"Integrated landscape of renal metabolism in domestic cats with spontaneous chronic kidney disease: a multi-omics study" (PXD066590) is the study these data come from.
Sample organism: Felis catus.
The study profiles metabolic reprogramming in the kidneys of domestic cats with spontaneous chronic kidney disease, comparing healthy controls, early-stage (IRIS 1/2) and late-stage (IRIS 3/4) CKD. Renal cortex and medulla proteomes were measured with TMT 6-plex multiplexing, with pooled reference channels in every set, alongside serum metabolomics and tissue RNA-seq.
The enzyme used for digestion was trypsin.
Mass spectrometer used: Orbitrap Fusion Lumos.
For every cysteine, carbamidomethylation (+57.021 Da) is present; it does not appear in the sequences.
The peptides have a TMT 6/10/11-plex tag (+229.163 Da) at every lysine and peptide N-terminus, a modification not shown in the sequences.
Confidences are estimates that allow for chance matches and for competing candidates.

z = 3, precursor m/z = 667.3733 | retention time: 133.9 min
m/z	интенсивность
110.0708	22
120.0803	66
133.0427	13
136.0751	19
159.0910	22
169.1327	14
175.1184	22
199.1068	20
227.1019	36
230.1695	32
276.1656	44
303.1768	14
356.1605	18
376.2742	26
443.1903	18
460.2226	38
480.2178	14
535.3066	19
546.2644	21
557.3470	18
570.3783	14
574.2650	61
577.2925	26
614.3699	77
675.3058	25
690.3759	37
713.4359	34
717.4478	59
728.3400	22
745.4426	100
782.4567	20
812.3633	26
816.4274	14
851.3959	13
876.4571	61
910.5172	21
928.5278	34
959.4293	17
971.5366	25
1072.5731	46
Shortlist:
1. VVEGVSQPVWLVSDTR	confident
Calculated mass: 1999.0941 Da | Intensity explained: 40% | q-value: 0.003 | Species: Felis catus | Measured neutral mass: 1999.098 Da
Assignments: 175.1184 [y1], 276.1656 [y2], 577.2925 [y5], 690.3759 [y6], 876.4571 [y7], 1072.5731 [y9], 557.3470 [b3], 614.3699 [b4], 713.4359 [b5], 928.5278 [b7], 782.4567 [b6-H2O], 910.5172 [b7-H2O], 159.0910 [immonium W], 230.1695 [tag ion]